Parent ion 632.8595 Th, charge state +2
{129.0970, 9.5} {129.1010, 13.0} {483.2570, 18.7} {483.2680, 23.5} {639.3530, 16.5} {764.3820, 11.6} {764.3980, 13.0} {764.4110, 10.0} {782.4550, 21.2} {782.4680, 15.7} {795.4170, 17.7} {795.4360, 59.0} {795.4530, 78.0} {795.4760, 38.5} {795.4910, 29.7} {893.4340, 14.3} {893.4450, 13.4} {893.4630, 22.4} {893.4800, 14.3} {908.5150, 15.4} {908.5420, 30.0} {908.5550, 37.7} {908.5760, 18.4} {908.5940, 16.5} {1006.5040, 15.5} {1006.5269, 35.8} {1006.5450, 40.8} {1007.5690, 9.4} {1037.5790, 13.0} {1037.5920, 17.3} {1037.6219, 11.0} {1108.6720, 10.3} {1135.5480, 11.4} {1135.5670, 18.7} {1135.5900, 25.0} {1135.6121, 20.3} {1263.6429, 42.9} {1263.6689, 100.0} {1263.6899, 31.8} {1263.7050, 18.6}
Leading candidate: GVAELGVRPGGGPV 90%
Molecular formula: C55H93N17O17
Share of listed intensity explained: 19%
Cleavages seen: 5 of 13
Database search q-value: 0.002
Species: Homo sapiens
Measured neutral mass: 1263.704 Da
Peak assignments: 795.4530 = y9; 908.5420 = y10; 782.4550 = b8; 483.2570 = y6; 639.3530 = y7; 1037.5790 = y11; 129.1010 = a2

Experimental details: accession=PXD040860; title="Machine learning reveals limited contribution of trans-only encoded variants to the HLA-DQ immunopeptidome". The sample was sourced from Homo sapiens. Sample details: run type: fraction series; strain: IHW09075; material: HLA-homozygous B lymphoblastoid cells; medium: RPMI with 15% fetal bovine serum and sodium pyruvate; extract: HLA-DQ-bound peptides (SPVL3 antibody affinity eluate); fraction: RP-HPLC fraction 20. These are peptides measured without any protease digest. The spectra were recorded on TripleTOF 5600.